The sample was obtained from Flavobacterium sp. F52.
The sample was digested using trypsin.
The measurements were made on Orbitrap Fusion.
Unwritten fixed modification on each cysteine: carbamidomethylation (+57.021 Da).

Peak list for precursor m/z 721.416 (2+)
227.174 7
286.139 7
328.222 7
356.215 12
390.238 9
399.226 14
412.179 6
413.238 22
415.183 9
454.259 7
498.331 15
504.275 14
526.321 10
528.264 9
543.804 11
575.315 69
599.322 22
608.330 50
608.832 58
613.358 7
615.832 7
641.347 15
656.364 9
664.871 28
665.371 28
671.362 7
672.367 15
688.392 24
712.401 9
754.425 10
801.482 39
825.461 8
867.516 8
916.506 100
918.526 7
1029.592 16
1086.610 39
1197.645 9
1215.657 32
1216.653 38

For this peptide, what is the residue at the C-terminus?
The residue is lysine (K).

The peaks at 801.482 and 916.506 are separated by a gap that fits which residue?
A residue mass of 115.027, that of aspartate (D), matches the observed gap of 115.024.

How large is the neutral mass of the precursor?
Computed: 1440.817 Da. Method: (m/z − 1.00728) × 2.

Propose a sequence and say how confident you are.
LLEGIDLLANDKK 99%

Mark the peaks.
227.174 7 b2
286.139 7 GID internal
328.222 7 a3
356.215 12 b3
390.238 9 y3
399.226 14 n/a
412.179 6 n/a
413.238 22 b4
415.183 9 EGID internal
454.259 7 n/a
498.331 15 n/a
504.275 14 y4
526.321 10 b5
528.264 9 n/a
543.804 11 y10 2+
575.315 69 y5
599.322 22 y11-H2O 2+
608.330 50 y11 2+
608.832 58 y11 2+ M+1
613.358 7 n/a
615.832 7 n/a
641.347 15 b6
656.364 9 y12-NH3 2+
664.871 28 y12 2+
665.371 28 y12 2+ M+1
671.362 7 y6-NH3
672.367 15 n/a
688.392 24 y6
712.401 9 p-H2O 2+
754.425 10 b7
801.482 39 y7
825.461 8 n/a
867.516 8 b8
916.506 100 y8
918.526 7 n/a
1029.592 16 y9
1086.610 39 y10
1197.645 9 y11-H2O
1215.657 32 y11
1216.653 38 y11 M+1

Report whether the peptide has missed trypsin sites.
The peptide has 1, after K12.

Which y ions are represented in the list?
y3, y4, y5, y6, y7, y8, y9, y10, y11 and y12.

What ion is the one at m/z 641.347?
m/z: 641.347 | Ion: b6 | Description: the first 6 residues (LLEGID), charge 1+